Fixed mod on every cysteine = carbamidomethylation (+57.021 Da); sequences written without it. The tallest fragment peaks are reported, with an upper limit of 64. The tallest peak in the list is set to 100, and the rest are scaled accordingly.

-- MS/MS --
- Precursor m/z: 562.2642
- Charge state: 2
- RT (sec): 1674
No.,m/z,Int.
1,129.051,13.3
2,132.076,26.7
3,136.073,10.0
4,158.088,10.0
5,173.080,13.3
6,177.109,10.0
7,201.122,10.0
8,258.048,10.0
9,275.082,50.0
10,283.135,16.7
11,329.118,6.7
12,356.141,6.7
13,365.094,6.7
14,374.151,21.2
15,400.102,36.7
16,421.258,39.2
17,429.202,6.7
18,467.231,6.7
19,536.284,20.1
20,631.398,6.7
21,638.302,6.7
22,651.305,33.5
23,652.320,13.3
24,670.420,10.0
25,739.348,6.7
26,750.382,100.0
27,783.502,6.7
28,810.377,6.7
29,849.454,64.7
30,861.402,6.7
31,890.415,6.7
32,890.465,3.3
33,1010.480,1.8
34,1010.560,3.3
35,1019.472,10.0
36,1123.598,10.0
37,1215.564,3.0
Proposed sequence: NCVVDDVFR [99%]
PTMs: only the fixed ones
Chemical formula: C47H74N14O16S
Monoisotopic mass: 1122.5128 Da
Cleavages seen: 5 of 8
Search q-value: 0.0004
Organism: Cicer arietinum
Neutral mass: 1122.514 Da
Order not fixed by the main ion series: N1-C2, V7-R9
Peak annotations: 421.258 is y3 | 536.284 is y4 | 651.305 is y5 | 750.382 is y6 | 849.454 is y7 | 275.082 is b2 | 374.151 is b3 | 356.141 is b3-H2O | 429.202 is internal-VVDD

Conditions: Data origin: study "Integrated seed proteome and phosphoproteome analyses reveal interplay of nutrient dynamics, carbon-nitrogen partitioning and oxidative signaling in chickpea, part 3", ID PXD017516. Species: Cicer arietinum. Enzyme: trypsin. Measurements were performed with TripleTOF 6600 as the instrument.